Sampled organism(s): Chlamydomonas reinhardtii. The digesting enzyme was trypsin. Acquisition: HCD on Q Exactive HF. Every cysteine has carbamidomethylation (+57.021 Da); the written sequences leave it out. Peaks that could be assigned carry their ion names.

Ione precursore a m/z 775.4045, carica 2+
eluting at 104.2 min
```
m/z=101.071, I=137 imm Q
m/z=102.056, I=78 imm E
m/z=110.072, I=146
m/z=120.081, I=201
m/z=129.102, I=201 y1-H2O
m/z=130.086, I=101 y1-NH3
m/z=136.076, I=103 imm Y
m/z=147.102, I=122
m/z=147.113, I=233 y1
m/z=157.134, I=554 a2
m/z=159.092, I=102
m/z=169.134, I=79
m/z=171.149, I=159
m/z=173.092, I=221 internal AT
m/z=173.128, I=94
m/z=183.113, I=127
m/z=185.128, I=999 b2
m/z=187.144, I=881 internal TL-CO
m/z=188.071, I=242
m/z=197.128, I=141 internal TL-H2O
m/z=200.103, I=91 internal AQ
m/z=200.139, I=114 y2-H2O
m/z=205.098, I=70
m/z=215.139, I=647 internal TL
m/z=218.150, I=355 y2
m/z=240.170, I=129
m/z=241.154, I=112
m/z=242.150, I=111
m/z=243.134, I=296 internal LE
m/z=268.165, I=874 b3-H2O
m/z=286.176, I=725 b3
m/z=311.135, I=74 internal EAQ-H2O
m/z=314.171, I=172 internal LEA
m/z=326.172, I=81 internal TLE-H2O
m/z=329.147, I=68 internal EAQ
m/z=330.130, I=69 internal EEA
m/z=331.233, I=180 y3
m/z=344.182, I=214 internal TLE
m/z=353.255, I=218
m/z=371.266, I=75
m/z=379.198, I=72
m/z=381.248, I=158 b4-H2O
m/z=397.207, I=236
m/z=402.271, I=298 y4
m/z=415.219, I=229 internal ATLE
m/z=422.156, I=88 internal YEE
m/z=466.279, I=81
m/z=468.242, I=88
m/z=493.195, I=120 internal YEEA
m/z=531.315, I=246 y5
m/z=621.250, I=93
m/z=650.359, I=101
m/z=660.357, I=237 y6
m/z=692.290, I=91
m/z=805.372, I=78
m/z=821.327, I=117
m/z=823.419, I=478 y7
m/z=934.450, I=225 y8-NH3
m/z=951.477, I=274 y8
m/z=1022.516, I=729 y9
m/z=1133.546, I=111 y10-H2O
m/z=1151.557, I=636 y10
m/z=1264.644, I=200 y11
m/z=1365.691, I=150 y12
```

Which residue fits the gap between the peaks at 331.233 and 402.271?
Subtraction gives 71.038, which matches the residue mass of alanine (A) (71.037).

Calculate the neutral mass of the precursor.
1548.794 Da. Working: subtract the proton mass 1.00728 from the m/z, then multiply by 2.

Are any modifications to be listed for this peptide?
No, there is none to report.

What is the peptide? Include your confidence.
IATLEAQYEEALAK, 90%

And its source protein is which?
Uncharacterized protein (CHLRE_09g392282v5, A0A2K3DE97), residues 2975 to 2988.

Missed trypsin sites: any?
Count: 0.

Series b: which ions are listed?
b2 and b3.

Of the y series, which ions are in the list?
y1, y2, y3, y4, y5, y6, y7, y8, y9, y10, y11 and y12.